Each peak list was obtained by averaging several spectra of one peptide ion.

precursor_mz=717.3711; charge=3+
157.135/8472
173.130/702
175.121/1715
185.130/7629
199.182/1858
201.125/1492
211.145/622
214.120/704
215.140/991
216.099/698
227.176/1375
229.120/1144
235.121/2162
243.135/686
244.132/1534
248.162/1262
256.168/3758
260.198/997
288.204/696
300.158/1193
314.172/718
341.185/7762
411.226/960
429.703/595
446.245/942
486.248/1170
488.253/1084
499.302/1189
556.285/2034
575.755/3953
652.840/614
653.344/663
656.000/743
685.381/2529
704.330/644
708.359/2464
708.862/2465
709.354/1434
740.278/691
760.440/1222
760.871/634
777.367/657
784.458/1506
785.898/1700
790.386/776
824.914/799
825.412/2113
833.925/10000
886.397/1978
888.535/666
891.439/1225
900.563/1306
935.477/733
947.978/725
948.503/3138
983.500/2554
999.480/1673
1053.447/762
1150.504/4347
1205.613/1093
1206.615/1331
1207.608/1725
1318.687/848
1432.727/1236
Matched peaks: 260.198: y2 +LK; 760.440: y6; 888.535: y7 +K; 1318.687: y11; 1432.727: y12 +N; 833.925: y14^2 +PH; 891.439: y15^2 +D; 947.978: y16^2 +L; 983.500: y17^2 +A; 656.000: y17^3; 185.130: b2 +AL; 256.168: b3 +A; 708.359: y12-NH3^2; 824.914: y14-H2O^2; 825.412: y14-NH3^2; 157.135: a2; 300.158: int(ALD); 708.862: y12-NH3^2 isotope; 709.354: y12-NH3^2 2nd isotope
Top hit: ALALDPHNSNNDKWNSLLK
Match confidence: 0.99
Other contenders: none
Formula: C94H148N28O30 | Matched intensity: 43% | Bond coverage: 9 of 18

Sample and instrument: Taxonomy: Escherichia coli. The fragmentation method was HCD.